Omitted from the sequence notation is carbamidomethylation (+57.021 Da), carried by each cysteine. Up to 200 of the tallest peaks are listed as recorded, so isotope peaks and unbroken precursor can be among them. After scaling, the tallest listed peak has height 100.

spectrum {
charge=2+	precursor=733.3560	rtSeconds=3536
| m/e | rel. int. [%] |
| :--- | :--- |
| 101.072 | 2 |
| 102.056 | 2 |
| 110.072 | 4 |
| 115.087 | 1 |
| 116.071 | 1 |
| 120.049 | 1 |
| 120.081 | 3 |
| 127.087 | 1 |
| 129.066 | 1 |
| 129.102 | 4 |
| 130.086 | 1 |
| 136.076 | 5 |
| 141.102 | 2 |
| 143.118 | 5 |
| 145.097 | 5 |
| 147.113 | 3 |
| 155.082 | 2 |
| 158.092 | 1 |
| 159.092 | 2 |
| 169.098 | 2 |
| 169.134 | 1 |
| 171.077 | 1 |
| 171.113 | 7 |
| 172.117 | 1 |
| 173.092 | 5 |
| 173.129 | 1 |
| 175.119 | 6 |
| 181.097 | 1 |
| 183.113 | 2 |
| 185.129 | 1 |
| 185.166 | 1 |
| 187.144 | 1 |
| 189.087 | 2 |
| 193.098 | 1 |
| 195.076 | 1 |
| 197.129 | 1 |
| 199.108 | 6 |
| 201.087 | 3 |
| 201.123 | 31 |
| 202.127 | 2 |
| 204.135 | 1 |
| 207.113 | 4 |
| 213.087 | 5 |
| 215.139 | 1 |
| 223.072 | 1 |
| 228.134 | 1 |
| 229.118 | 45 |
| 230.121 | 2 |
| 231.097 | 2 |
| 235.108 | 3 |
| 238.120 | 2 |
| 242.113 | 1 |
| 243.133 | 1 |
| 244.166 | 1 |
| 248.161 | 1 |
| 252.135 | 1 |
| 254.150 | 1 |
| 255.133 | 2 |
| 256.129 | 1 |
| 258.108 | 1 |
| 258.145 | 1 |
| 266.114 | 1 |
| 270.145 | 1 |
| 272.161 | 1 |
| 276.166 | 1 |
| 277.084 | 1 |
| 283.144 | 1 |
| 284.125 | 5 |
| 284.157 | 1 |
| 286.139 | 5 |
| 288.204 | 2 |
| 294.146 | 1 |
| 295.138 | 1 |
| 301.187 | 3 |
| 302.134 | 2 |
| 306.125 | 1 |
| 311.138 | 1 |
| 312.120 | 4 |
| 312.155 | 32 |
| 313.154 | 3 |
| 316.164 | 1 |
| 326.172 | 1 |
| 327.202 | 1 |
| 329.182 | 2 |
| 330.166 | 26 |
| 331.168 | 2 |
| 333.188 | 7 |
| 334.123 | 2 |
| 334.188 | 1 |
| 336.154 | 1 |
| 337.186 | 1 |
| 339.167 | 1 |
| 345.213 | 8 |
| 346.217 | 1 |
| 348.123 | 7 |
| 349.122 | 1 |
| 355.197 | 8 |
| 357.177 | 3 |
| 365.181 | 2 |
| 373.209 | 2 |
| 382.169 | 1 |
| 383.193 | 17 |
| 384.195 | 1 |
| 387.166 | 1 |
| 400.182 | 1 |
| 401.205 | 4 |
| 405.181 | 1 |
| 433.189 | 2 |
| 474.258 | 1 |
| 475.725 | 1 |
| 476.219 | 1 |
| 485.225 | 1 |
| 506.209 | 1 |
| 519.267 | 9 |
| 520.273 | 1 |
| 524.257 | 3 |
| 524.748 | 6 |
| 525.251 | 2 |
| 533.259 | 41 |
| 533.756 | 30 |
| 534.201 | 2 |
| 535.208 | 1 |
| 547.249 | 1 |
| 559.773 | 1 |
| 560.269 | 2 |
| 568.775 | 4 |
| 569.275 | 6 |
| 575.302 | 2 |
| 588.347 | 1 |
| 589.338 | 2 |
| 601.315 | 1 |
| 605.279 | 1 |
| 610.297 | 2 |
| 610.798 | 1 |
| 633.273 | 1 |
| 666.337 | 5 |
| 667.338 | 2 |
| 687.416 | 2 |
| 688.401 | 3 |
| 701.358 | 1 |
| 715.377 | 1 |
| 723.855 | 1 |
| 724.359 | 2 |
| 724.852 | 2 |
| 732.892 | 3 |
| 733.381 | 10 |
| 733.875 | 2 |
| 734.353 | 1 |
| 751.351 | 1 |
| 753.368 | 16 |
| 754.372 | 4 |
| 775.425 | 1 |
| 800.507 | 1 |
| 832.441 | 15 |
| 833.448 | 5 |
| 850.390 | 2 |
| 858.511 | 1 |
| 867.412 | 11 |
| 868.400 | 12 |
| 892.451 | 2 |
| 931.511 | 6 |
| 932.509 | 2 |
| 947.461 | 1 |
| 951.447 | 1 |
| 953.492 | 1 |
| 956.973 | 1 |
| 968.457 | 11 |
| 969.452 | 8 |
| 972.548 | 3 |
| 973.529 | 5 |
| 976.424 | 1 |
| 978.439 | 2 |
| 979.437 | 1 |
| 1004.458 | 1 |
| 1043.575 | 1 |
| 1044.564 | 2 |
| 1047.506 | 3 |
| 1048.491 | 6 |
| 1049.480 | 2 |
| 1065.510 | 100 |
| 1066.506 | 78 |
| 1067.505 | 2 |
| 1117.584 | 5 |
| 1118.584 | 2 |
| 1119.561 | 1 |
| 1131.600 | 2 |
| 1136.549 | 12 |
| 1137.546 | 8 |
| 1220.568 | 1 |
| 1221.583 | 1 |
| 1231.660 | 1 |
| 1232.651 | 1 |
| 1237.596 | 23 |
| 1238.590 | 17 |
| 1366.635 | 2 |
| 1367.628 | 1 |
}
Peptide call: VETAPTNSFWGTR
Confidence: confident, 99%
Formula: C65H96N18O21 | Measured neutral mass: 1464.697 Da
Peak labels:
Imm-E 102.056
Imm-F 120.081
int. AP-CO 141.102
int. TA-CO 145.097
int. TA-H2O 155.082
y1-NH3 158.092
Imm-W 159.092
int. AP 169.098
int. PT-CO 171.113
int. PT-CO M+1 172.117
int. TA 173.092
y1 175.119
int. PT-H2O 181.097
int. PT 199.108
a2 201.123
a2 M+1 202.127
int. SF-CO 207.113
int. ET-H2O 213.087
b2 229.118
b2 M+1 230.121
int. ET 231.097
int. SF 235.108
int. TAP-H2O 252.135
int. TAP 270.145
y2 276.166
int. ETA-H2O 284.125
int. ETA 302.134
b3-H2O 312.155
y3-NH3 316.164
b3 330.166
b3 M+1 331.168
y3 333.188
y3 M+1 334.188
a4 373.209
b4-H2O 383.193
b4-H2O M+1 384.195
int. PTNS 400.182
b4 401.205
y8-H2O++ 475.725
y8-NH3++ 476.219
y4 519.267
y4 M+1 520.273
y9-H2O++ 524.257
y9-NH3++ 524.748
y9-NH3++ M+1 525.251
y9++ 533.259
y9++ M+1 533.756
int. PTNSF 547.249
y10-H2O++ 559.773
y10-NH3++ 560.269
y10++ 568.775
y10++ M+1 569.275
y11-H2O++ 610.297
y11-H2O++ M+1 610.798
y5 666.337
y5 M+1 667.338
y6 753.368
y6 M+1 754.372
y7-NH3 850.390
y7 867.412
y8 968.457
y8 M+1 969.452
y9-H2O 1047.506
y9-NH3 1048.491
y9 1065.510
y9 M+1 1066.506
y9 M+2 1067.505
y10 1136.549
y10 M+1 1137.546
y11-NH3 1220.568
y11 1237.596
y11 M+1 1238.590
y12 1366.635
y12 M+1 1367.628

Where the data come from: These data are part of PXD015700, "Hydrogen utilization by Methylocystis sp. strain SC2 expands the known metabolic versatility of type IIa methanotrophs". Organism(s): Methylocystis hydrogenophila. Conditions of this sample: strain: SC2; material: cells. The digest was prepared with trypsin. The peptides were measured on Q Exactive.